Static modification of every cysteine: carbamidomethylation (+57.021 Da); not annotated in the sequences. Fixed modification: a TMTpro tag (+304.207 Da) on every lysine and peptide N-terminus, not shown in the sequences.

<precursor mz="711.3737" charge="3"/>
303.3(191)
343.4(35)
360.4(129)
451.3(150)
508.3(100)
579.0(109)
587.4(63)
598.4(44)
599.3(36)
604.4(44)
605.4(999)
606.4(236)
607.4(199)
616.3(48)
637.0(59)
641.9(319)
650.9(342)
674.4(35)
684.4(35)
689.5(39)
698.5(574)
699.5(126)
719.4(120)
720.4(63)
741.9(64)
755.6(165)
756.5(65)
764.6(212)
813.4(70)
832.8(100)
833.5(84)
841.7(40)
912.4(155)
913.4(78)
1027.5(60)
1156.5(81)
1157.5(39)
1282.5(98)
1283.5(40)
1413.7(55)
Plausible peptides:
1) YDTEVDEGSLNPGK (confidence 0.99)
Modifications: only the fixed ones; Formula: C80[13C]14H148N18[15N]4O33; Theoretical neutral mass: 2131.0930 Da; Matched intensity: 85%; Backbone bonds with an ion: 10 of 13; Species: Homo sapiens; Measured neutral mass: 2131.099 Da; Order not fixed by the main ion series: Y1-T3, G8-S9
Assignments:
* 605.4 = y3
* 698.5 = b10-H2O²⁺
* 650.9 = b9²⁺
* 641.9 = b9-H2O²⁺
* 606.4 = y3 13C
* 764.6 = b11²⁺
* 303.3 = y3²⁺
* 755.6 = b11-H2O²⁺
* 912.4 = b5
* 451.3 = y1
* 360.4 = y4²⁺
* 719.4 = y4
* 579.0 = b7²⁺
* 832.8 = y13²⁺ or b13-H2O²⁺
* 508.3 = y2
* 1282.5 = b9-H2O
* 1156.5 = b7
* 913.4 = b5 13C
* 813.4 = b4
* 720.4 = y4 13C
* 587.4 = y3-H2O
* 1027.5 = b6
* 1413.7 = b10
* 598.4 = b8-H2O²⁺
* 1283.5 = b9-H2O 13C
* 841.7 = b13²⁺
* 1157.5 = b7 13C
* 684.4 = b3

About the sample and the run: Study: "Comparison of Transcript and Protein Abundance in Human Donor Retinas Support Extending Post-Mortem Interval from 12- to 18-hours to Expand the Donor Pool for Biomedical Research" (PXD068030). The sample was sourced from Homo sapiens. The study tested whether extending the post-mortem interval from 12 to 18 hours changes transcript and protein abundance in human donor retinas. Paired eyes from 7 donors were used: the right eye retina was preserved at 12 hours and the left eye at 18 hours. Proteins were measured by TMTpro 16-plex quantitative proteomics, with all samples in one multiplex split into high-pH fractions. Sample details: material: retina (macular punch inferior to fovea); mixed in multiplex: post-mortem interval 12 h and 18 h, 7 donors; fraction: high pH fraction 20% acetonitrile. Digest: trypsin. Instrument and fragmentation method: Orbitrap Eclipse, CID. Fragment m/z values are accurate only to about 0.5.